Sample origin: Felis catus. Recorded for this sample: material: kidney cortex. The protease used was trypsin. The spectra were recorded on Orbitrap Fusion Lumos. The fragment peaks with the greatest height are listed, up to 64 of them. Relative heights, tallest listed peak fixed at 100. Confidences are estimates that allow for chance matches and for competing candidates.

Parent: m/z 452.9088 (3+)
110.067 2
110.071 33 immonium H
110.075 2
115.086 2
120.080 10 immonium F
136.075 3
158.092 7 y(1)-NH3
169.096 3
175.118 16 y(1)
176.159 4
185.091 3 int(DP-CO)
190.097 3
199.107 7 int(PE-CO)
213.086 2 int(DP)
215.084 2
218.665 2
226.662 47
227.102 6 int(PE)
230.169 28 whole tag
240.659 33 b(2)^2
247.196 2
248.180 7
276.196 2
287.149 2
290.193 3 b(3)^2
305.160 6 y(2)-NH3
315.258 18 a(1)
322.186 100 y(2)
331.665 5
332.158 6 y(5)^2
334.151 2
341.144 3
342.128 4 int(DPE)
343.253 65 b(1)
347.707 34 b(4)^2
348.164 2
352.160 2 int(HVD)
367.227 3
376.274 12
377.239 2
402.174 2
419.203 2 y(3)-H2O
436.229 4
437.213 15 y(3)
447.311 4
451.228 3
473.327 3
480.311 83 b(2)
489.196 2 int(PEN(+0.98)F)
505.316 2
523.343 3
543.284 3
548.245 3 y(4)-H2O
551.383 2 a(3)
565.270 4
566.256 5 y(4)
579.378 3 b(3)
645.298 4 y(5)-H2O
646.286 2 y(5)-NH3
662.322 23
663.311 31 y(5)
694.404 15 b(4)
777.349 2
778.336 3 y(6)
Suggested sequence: (+229.16)-LHVDPEN(+0.98)FR, probability 99%
Chemical formula: C58[13C]4H94N15[15N]O18; Error: +0.7 ppm; Share of listed intensity explained: 77%; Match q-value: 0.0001; Neutral mass: 1355.705 Da; Order not fixed by the main ion series: none